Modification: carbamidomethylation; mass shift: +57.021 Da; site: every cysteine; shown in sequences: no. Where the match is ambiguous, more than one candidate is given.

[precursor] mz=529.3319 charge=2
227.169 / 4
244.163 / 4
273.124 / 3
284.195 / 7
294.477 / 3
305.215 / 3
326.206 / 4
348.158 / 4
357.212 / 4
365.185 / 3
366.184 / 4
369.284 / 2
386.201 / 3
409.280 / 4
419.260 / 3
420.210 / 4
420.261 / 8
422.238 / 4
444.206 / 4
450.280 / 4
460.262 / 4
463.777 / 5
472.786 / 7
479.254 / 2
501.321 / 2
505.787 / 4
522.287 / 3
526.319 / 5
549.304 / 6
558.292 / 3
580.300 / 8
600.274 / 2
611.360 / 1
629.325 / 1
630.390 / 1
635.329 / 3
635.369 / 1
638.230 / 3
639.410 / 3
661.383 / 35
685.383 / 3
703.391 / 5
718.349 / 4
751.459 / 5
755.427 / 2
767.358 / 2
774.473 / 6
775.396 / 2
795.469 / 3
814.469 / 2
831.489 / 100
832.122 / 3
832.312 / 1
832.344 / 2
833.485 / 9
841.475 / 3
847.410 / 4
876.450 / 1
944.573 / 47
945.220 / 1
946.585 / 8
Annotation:
284.195	b3
419.260	y4
472.786	y9^2+
639.410	b6
661.383	y6
774.473	y7
814.469	y8-NH3
831.489	y8
944.573	y9
Call: ILGLIESGKK (confidence 0.99)
Theoretical neutral mass: 1056.6543 Da; Explained intensity: 54%; Taxon: Mus musculus; Observed mass: 1056.649 Da

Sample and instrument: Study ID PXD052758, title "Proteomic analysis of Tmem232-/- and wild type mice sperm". Sample species: Mus musculus. The sample: material: sperm from caudal epididymis; time: 8 weeks old; multiplexed genotypes: Tmem232 knockout and wild type. Cleavage enzyme: trypsin. Which instrument? timsTOF Pro. Where isotope peaks gave a fragment's charge, it was converted to its singly charged m/z.